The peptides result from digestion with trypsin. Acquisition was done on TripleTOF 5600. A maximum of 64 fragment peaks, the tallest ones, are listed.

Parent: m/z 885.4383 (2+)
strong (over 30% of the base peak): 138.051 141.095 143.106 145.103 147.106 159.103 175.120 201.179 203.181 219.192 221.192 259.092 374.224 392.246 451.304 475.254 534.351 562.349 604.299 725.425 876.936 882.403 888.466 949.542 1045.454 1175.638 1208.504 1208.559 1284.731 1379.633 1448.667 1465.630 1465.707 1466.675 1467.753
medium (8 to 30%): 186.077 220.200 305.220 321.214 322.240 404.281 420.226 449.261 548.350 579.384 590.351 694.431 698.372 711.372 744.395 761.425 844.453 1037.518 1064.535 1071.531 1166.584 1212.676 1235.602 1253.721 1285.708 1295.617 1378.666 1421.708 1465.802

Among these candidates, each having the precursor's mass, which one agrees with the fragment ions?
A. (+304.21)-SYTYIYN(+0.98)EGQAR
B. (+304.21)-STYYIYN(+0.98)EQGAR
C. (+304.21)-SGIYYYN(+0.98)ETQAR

(+304.21)-SGIYYYN(+0.98)ETQAR, listed as C. The counts of b and y ions that match are 2 for A, 2 for B and 13 for C.

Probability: 99%
Peak identities:
ion	m/z
y1	175.120
b1	392.246
b2	449.261
y4	475.254
a3	534.351
b3	562.349
y5	604.299
b4	725.425
precursor-NH3²⁺	876.936
y7	882.403
b5	888.466
y8	1045.454
b7	1166.584
y9	1208.504
b8	1295.617
b9-H2O	1378.666
b9-NH3	1379.633